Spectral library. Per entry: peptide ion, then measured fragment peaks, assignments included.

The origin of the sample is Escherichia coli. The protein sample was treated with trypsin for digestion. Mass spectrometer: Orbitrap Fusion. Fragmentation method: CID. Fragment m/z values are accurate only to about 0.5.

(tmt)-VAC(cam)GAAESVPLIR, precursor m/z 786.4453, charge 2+
mz:230.14, height:9
mz:301.18, height:11, ion:a1
mz:329.27, height:17, ion:b1
mz:400.18, height:10, ion:b2
mz:481.36, height:14, ion:y4-NH3
mz:498.25, height:21, ion:y4
mz:504.23, height:14
mz:519.18, height:9
mz:617.36, height:12, ion:b4
mz:656.94, height:18
mz:659.35, height:9
mz:663.35, height:10
mz:684.37, height:40, ion:y6
mz:688.42, height:19, ion:b5
mz:699.45, height:18
mz:708.31, height:18
mz:708.96, height:9
mz:719.92, height:14
mz:726.43, height:10
mz:728.49, height:9
mz:741.08, height:14
mz:742.21, height:14
mz:747.47, height:9
mz:755.43, height:17
mz:756.28, height:26
mz:758.25, height:8
mz:759.31, height:38, ion:b6
mz:760.30, height:22, ion:b6 isotope
mz:763.20, height:11
mz:764.11, height:18
mz:765.22, height:17
mz:768.45, height:39
mz:769.67, height:18
mz:771.12, height:9
mz:771.68, height:9
mz:774.53, height:11
mz:777.55, height:100, ion:prec-H2O++
mz:813.45, height:58, ion:y7
mz:828.43, height:14
mz:829.55, height:18
mz:848.23, height:30
mz:884.53, height:17, ion:y8
mz:888.41, height:33, ion:b7
mz:955.47, height:12, ion:y9
mz:957.49, height:10, ion:b8-H2O
mz:975.39, height:25, ion:b8
mz:1011.46, height:12
mz:1012.60, height:29, ion:y10
mz:1040.51, height:13
mz:1045.43, height:11
mz:1056.50, height:35, ion:b9-H2O
mz:1065.39, height:10
mz:1068.59, height:10
mz:1074.48, height:31, ion:b9
mz:1100.10, height:57
mz:1126.37, height:12
mz:1172.58, height:34, ion:y11
mz:1243.65, height:64, ion:y12
mz:1244.74, height:16, ion:y12 isotope
mz:1284.68, height:12, ion:b11
mz:1342.67, height:14
mz:1397.71, height:24, ion:b12
mz:1413.72, height:97
mz:1414.75, height:16
Certainty: 0.99

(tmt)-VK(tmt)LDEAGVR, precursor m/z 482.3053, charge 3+
mz:158.04, height:2
mz:175.08, height:6, ion:y1
mz:230.07, height:4
mz:329.44, height:3, ion:b1
mz:343.76, height:4, ion:b2++
mz:347.24, height:1
mz:376.29, height:2
mz:386.13, height:2
mz:400.28, height:2, ion:b3++
mz:402.21, height:19, ion:y4
mz:403.25, height:3, ion:y4 isotope
mz:409.36, height:2
mz:457.13, height:2
mz:457.88, height:57, ion:b4++
mz:459.59, height:1
mz:460.28, height:2
mz:461.85, height:4
mz:468.33, height:1
mz:470.27, height:1
mz:473.65, height:3
mz:476.36, height:9, ion:prec-H2O+++
mz:504.41, height:2
mz:507.51, height:1
mz:508.40, height:4
mz:513.15, height:2
mz:522.43, height:33, ion:b5++
mz:523.84, height:1
mz:531.21, height:21, ion:y5
mz:531.85, height:2
mz:532.52, height:4
mz:543.83, height:1
mz:557.69, height:5, ion:b6++
mz:558.80, height:11, ion:y8++
mz:572.22, height:1
mz:586.48, height:44, ion:b7++
mz:587.64, height:2
mz:588.34, height:2
mz:608.48, height:8
mz:617.30, height:2
mz:622.03, height:12
mz:635.85, height:31, ion:b8++
mz:637.51, height:1
mz:643.31, height:1
mz:644.10, height:100
mz:645.70, height:3
mz:646.33, height:2, ion:y6
mz:657.83, height:2
mz:756.43, height:5
mz:757.49, height:2
mz:759.35, height:2, ion:y7
mz:764.44, height:3
mz:805.47, height:4
mz:885.50, height:2
mz:1128.55, height:1
Certainty: 0.99

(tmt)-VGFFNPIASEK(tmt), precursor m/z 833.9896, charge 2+
mz:301.25, height:5, ion:a1
mz:322.15, height:8
mz:329.18, height:11, ion:b1
mz:343.22, height:12
mz:376.25, height:21, ion:y1
mz:386.17, height:9, ion:b2
mz:456.27, height:15
mz:505.28, height:14, ion:y2 or a3
mz:533.24, height:19, ion:b3
mz:592.27, height:27, ion:y3
mz:652.59, height:14
mz:663.36, height:27, ion:y4
mz:664.22, height:7, ion:y4 isotope
mz:680.35, height:23, ion:b4
mz:682.10, height:6
mz:701.39, height:5
mz:753.35, height:5
mz:754.84, height:10
mz:766.53, height:10
mz:767.44, height:11
mz:768.08, height:6
mz:776.43, height:9, ion:y5
mz:794.40, height:74, ion:b5
mz:795.35, height:15, ion:b5 isotope
mz:801.09, height:5
mz:802.26, height:5
mz:811.64, height:6
mz:812.77, height:8
mz:818.46, height:4
mz:824.88, height:19, ion:prec-H2O++
mz:825.46, height:21
mz:873.47, height:81, ion:y6
mz:874.67, height:11, ion:y6 isotope
mz:882.01, height:5
mz:891.38, height:7, ion:b6
mz:931.86, height:5
mz:976.48, height:7, ion:a7
mz:981.51, height:5
mz:987.59, height:36, ion:y7
mz:990.18, height:11
mz:1004.63, height:27, ion:b7
mz:1013.93, height:5
mz:1023.10, height:100
mz:1075.56, height:31, ion:b8
mz:1076.56, height:8, ion:b8 isotope
mz:1079.64, height:34
mz:1090.11, height:35
mz:1134.72, height:48, ion:y8
mz:1136.16, height:10
mz:1162.58, height:8, ion:b9
mz:1163.61, height:7, ion:b9 isotope
mz:1171.71, height:41
mz:1194.49, height:7
mz:1195.46, height:7
mz:1273.65, height:5, ion:b10-H2O
mz:1281.68, height:10, ion:y9
mz:1291.63, height:22, ion:b10
mz:1292.60, height:5, ion:b10 isotope
mz:1338.64, height:44, ion:y10
mz:1339.69, height:9, ion:y10 isotope
mz:1437.74, height:12
mz:1491.65, height:7
mz:1508.78, height:93
mz:1509.95, height:24
Certainty: 0.99

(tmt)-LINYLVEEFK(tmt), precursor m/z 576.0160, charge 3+
mz:197.12, height:4
mz:229.06, height:4
mz:230.02, height:4
mz:241.07, height:4
mz:259.08, height:18
mz:317.55, height:4
mz:326.61, height:4
mz:358.18, height:10, ion:y1-H2O or b4-H2O++
mz:362.08, height:45
mz:376.27, height:100, ion:y1
mz:377.29, height:12, ion:y1 isotope
mz:382.07, height:6
mz:391.26, height:23, ion:y4++
mz:394.83, height:7
mz:423.61, height:17, ion:b5++
mz:424.13, height:11
mz:440.76, height:14, ion:y5++
mz:444.23, height:11
mz:473.36, height:78, ion:b6++
mz:475.09, height:4
mz:477.41, height:6
mz:484.21, height:6
mz:493.68, height:34
mz:494.22, height:6
mz:496.29, height:5
mz:501.31, height:4
mz:505.17, height:4
mz:510.22, height:14
mz:510.83, height:4
mz:523.33, height:85, ion:y2
mz:524.30, height:20, ion:y2 isotope
mz:537.70, height:51, ion:b7++
mz:538.39, height:18
mz:539.70, height:5
mz:540.77, height:7
mz:543.78, height:6
mz:558.05, height:6
mz:566.99, height:17
mz:602.41, height:98, ion:b8++
mz:603.61, height:4
mz:620.25, height:4
mz:652.36, height:24, ion:y3
mz:652.98, height:4
mz:653.37, height:5
mz:661.92, height:5
mz:675.98, height:87, ion:b9++
mz:677.31, height:7
mz:733.35, height:8, ion:b4
mz:781.42, height:34, ion:y4
mz:782.78, height:5
mz:788.43, height:5
mz:789.37, height:8
mz:789.94, height:4
mz:790.44, height:76
mz:846.51, height:42, ion:b5
mz:847.49, height:13, ion:b5 isotope
mz:880.48, height:6, ion:y5
mz:918.52, height:4
mz:945.56, height:54, ion:b6
mz:946.48, height:15, ion:b6 isotope
mz:986.53, height:6
mz:1074.57, height:8, ion:b7
mz:1075.56, height:4, ion:b7 isotope
mz:1203.60, height:4, ion:b8
Certainty: 0.99